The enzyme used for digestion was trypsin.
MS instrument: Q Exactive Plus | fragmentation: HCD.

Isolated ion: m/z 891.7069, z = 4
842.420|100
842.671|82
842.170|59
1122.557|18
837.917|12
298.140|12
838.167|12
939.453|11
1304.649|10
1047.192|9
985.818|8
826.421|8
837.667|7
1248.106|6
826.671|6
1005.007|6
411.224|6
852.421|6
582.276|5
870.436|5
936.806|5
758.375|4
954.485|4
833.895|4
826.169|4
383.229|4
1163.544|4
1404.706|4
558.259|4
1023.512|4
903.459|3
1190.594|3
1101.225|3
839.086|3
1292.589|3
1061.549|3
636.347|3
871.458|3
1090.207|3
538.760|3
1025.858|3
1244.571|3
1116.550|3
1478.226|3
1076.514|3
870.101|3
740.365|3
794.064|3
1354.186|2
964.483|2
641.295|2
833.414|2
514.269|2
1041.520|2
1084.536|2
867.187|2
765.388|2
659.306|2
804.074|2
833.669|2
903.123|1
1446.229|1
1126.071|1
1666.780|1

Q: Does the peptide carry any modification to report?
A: Yes. Reportable: oxidation on M7.

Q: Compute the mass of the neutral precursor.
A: A neutral mass of 3562.798 Da follows from (m/z − 1.00728) × 4.

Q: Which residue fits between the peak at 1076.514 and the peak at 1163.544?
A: The peaks are 87.030 apart, matching serine (S) with residue mass 87.032.

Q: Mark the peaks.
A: 842.420 = y29++++ iso1 | 842.671 = y29++++ iso2 | 842.170 = y29++++ | 1122.557 = y29+++ | 298.140 = int(PEA) | 939.453 = y8 | 1304.649 = y22++ | 1047.192 = y27+++ | 985.818 = y25+++ | 1248.106 = y21++ | 1005.007 = y17++ | 411.224 = int(PEAI) | 852.421 = y7 | 582.276 = y10++ | 870.436 = y22+++ iso1 | 936.806 = y24+++ | 954.485 = y16++ | 833.895 = y14++ | 1163.544 = y10 | 1404.706 = y24++ | 558.259 = int(PEAIM[+15.9949]) | 1023.512 = y26+++ | 903.459 = y23+++ iso1 | 1190.594 = y20++ | 1292.589 = y11 | 1061.549 = y18++ | 636.347 = y5 | 1090.207 = y28+++ | 538.760 = y9++ | 1478.226 = y25++ | 1076.514 = y9 | 870.101 = y22+++ | 794.064 = y20+++ | 1354.186 = y23++ | 765.388 = y6 | 659.306 = int(PEAIM[+15.9949]T) | 903.123 = y23+++ | 1446.229 = y25-CH4SO++ | 1126.071 = y19++ | 1666.780 = y14

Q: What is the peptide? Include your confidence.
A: VVPEAIM[+15.9949]TVIDEELTKLNFLESHSSEFNVTR - confident